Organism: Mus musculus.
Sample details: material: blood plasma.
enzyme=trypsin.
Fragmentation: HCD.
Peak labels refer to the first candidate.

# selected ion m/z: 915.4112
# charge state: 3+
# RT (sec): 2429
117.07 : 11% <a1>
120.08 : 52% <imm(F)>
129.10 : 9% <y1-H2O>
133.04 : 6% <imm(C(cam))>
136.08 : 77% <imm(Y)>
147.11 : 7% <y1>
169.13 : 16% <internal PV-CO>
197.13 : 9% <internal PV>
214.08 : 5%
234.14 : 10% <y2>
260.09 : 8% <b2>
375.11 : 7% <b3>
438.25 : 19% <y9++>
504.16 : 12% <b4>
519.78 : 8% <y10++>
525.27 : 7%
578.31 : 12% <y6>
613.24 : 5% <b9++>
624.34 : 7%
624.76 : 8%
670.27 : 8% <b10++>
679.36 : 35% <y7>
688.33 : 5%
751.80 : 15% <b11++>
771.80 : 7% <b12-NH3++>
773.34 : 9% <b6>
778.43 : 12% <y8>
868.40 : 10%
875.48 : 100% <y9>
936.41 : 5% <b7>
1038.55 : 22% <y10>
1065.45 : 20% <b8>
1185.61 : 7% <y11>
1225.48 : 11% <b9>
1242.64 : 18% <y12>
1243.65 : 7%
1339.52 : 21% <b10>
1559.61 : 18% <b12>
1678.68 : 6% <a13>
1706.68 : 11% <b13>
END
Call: [Carbamidomethyl]-SDDEIRYEC[Carbamidomethyl]NYGFYPVTGSTVSK
Confidence: tentative
Alternative assignments: SD[Carbamidomethyl]DEIRYEC[Carbamidomethyl]NYGFYPVTGSTVSK (speculative)
These differ only in where the modification sits.
Measured neutral mass: 2743.212 Da